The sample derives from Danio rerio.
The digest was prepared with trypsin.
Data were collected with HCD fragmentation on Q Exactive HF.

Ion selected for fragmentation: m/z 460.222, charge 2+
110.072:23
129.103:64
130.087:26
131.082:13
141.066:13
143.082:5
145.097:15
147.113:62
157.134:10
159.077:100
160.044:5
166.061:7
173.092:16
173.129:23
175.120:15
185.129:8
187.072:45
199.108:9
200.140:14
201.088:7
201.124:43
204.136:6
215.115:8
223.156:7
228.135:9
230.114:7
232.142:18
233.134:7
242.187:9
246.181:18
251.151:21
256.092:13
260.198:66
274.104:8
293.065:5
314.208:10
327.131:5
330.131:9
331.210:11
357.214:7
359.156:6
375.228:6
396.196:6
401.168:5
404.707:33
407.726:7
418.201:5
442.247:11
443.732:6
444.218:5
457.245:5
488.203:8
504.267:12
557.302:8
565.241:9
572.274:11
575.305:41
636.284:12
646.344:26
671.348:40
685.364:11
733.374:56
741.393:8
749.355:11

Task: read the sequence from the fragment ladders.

For precursor m/z 460.222 and charge 2+: neutral mass 918.429 Da.

The y-ion series, read from the C-terminus, with a start of 19.018 (water plus a proton):
y1 147.113: +128.095 = K
y2 246.181: +99.068 = V
y3 375.228: +129.047 = E
y4 504.267: +129.039 = E
y5 575.305: +71.038 = A
y6 646.344: +71.039 = A
y7 733.374: +87.030 = S
From the last y ion up to MH+: 186.06 = perhaps W, or A + D, or E + G (order unknown)

The b-ion series, read from the N-terminus, with a start of 1.007 (one proton):
b 187.072: +186.065 = perhaps W, or A + D, or E + G (order unknown)
b 274.104: +87.032 = S

These singly charged ions give only part of the sequence: {186.065}SAAEEVK.

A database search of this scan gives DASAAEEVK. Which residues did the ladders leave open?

186.065 Da is DA, whose residues add up to 186.064.
The peptide's calculated mass is 918.429 Da.

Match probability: 0.99
Fragment assignments:
129.103 y1-H2O
130.087 y1-NH3
147.113 y1
159.077 a2
187.072 b2
230.114 int. ASA
246.181 y2
256.092 b3-H2O
274.104 b3
327.131 b4-H2O
330.131 int. AEE
357.214 y3-H2O
359.156 int. SAAE
375.228 y3
401.168 int. AAEE
504.267 y4
575.305 y5
646.344 y6
733.374 y7